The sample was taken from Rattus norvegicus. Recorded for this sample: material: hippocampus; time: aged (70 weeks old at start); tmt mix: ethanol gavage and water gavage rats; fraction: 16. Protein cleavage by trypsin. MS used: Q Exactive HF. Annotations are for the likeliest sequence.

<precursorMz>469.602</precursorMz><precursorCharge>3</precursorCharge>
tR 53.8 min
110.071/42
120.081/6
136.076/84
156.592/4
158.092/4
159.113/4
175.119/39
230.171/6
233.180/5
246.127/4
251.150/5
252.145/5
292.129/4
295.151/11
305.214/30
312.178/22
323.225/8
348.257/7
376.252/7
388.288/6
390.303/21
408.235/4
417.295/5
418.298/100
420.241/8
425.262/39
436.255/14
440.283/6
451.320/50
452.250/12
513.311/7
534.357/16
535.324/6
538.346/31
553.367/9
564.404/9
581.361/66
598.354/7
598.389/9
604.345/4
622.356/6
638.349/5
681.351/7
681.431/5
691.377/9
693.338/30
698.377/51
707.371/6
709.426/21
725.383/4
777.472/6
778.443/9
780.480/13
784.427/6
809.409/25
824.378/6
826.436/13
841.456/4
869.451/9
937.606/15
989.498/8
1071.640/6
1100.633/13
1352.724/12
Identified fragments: y1 +R 175.119, y2 +H 312.178, y2++ 156.592, y3 +L 425.262, y4 +L 538.346, y5 +C(cam) 698.377, y6 +Q 826.436, y7 +Y 989.498, b1 +(tmtpro)-L 418.298, b2 +Y 581.361, b3 +Q 709.426, b4 +C(cam) 869.451, y1-NH3 158.092, y2-NH3 295.151, y3-NH3 408.235, y5-NH3 681.351, y6-NH3 809.409, a1 390.303, a2 553.367, a3 681.431, a4 841.456, int(LH) 251.150, int(YQ) 292.129, H immonium 110.071, Y immonium 136.076, tag ion 305.214
Proposed sequence: (tmtpro)-LYQC(cam)LLHR
Reliability: 99%
Mods: a TMTpro tag on the N-terminus and carbamidomethylation on C4
Calculated mass: 1405.7825 Da
Share of listed intensity explained: 65%
Measured neutral mass: 1405.784 Da